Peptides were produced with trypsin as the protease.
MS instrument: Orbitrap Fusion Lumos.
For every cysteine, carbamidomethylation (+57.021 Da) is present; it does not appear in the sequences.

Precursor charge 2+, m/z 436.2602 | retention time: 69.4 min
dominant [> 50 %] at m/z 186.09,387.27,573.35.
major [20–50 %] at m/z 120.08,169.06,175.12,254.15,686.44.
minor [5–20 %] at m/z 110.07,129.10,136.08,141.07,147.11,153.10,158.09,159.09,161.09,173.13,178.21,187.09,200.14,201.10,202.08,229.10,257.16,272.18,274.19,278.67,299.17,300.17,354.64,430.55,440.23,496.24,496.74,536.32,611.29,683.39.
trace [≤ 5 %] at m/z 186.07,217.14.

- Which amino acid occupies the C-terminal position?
  R, that is, arginine.

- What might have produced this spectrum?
  #1 ANIWLVR - 99%

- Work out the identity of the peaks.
  a2 = 158.09 | imm(W) = 159.09 | b2-NH3 = 169.06 | y1 = 175.12 | b2 = 186.09 | y2-NH3 = 257.16 | IW-CO internal = 272.18 | y2 = 274.19 | y4-NH3++ = 278.67 | b3 = 299.17 | IW internal = 300.17 | y3 = 387.27 | y4 = 573.35 | y5 = 686.44

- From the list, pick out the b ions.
  b2 and b3.

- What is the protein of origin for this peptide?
  Acyl-coenzyme A thioesterase MBLAC2 (MBLAC2, Q68D91), residues 30 to 36.

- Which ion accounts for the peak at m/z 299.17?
  The peak at m/z 299.17 belongs to b3, i.e. the first 3 residues (ANI), charge 1+.